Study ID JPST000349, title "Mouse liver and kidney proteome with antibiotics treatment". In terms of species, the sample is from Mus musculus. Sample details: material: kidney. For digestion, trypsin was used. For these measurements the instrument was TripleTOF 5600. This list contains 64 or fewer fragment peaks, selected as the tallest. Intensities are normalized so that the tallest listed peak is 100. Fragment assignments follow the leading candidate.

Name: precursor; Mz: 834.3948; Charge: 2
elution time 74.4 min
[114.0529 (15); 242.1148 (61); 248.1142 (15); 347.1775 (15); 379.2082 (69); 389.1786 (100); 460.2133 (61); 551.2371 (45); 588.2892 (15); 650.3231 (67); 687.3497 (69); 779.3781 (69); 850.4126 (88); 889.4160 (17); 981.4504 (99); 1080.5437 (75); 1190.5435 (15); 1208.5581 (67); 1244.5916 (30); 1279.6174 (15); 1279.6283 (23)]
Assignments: y3+ = 379.2082; y6+ = 650.3231; y7+ = 779.3781; y8+ = 850.4126; y9+ = 981.4504; y11+ = 1208.5581; y12+ = 1279.6174; b1+ = 114.0529; b2+ = 242.1148; b3+ = 389.1786; b4+ = 460.2133; b5+ = 588.2892; b6+ = 687.3497; b8+ = 889.4160; y11-H2O+ = 1190.5435
Top candidate: (ac)-AQFAQVMAEVGDFGR - 99%
Molecular formula: C73H110N20O23S | Calculated mass: 1666.7773 Da | Matched intensity: 80% | Cleavages seen: 10 of 14 | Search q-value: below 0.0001 | Protein match: Solute carrier family 22 member 13 (Slc22a13, Q6A4L0) | Taxon: Mus musculus | Observed mass: 1666.775 Da